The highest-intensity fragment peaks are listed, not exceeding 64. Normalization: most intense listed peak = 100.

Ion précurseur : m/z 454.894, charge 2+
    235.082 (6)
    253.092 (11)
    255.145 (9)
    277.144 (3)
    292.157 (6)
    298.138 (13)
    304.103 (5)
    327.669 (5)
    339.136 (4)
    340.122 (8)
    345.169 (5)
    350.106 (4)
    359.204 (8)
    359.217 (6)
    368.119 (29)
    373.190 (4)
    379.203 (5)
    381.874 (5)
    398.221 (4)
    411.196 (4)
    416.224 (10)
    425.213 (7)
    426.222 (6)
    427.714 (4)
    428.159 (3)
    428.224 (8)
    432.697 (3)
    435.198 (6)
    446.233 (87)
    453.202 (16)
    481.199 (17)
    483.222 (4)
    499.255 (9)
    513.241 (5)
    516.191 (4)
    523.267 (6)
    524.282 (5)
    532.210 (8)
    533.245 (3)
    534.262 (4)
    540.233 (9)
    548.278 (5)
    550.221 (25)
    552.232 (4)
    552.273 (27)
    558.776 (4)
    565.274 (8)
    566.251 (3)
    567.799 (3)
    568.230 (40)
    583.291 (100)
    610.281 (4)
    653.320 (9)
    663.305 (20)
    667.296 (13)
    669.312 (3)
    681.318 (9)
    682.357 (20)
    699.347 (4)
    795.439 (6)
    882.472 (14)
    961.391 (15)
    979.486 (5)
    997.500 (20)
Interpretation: no reliable match
A peptide near this m/z would explain some peaks: LDHDSLVHSSPR, 3+, precursor 454.89. Ions: 359.204 y3, 446.233 y4, 583.291 y5, 681.318 b6, 997.500 y9

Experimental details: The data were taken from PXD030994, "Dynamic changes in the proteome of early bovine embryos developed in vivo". In terms of species, the sample is from Bos taurus. Recorded for this sample: strain: Holstein (donor dams); material: pooled embryos; setting: developed in vivo; time: 8-12 cell stage. The digestion used trypsin. Acquired on timsTOF Pro.